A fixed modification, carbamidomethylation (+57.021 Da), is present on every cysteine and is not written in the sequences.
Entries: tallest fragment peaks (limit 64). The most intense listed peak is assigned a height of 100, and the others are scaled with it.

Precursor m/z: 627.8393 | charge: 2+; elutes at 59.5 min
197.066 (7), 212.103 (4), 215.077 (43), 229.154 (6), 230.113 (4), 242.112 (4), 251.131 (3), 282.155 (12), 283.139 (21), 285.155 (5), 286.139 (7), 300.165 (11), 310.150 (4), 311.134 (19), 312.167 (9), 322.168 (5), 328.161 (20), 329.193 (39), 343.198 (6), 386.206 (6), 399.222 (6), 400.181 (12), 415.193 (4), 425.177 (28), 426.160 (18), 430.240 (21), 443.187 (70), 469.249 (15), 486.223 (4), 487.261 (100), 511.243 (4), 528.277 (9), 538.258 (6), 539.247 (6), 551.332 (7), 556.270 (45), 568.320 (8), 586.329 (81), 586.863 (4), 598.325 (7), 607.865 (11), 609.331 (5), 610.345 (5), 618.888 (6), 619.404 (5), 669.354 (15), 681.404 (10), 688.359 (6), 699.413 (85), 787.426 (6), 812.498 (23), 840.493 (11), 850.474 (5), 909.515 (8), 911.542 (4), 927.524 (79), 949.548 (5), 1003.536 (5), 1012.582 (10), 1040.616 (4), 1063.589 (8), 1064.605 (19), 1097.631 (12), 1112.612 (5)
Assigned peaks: {"329.193": "y3 +PGR", "430.240": "y4 +T", "487.261": "y5 +G", "586.329": "y6 +V", "699.413": "y7 +L", "812.498": "y8 +I", "927.524": "y9 +D", "1040.616": "y10 +I", "1097.631": "y11 +G", "215.077": "b2 +[Carbamyl]-NG", "328.161": "b3 +I", "443.187": "b4 +D", "556.270": "b5 +I", "669.354": "b6 +L", "312.167": "y3-NH3", "469.249": "y5-H2O", "568.320": "y6-H2O", "285.155": "y6-NH3 2+", "681.404": "y7-H2O", "909.515": "y9-H2O", "197.066": "b2-H2O", "310.150": "b3-H2O", "311.134": "b3-NH3", "425.177": "b4-H2O", "426.160": "b4-NH3", "538.258": "b5-H2O", "539.247": "b5-NH3", "300.165": "a3", "415.193": "a4", "528.277": "a5", "286.139": "internal-GID", "399.222": "internal-GIDI"}
Hits:
1. [Carbamyl]-NGIDILVGTPGR (99%)
Mods: carbamylation on the N-terminus | Formula: C53H91N17O18 | Calculated mass: 1253.6728 Da | Mass error: -7.0 ppm | Matched intensity: 78% | Precursor neutral mass: 1253.664 Da | Order not shown by the fragments: P10-R12

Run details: Derived from Homo sapiens. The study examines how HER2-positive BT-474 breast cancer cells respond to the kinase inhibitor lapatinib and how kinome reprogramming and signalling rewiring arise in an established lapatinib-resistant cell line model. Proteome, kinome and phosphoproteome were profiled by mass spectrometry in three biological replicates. Sample conditions: strain: BT-474; material: cultured breast cancer cells; extract: full proteome, hydrophilic strong anion exchange fractionation; fraction: 4. The digesting enzyme was trypsin. Method used for fragmentation: HCD.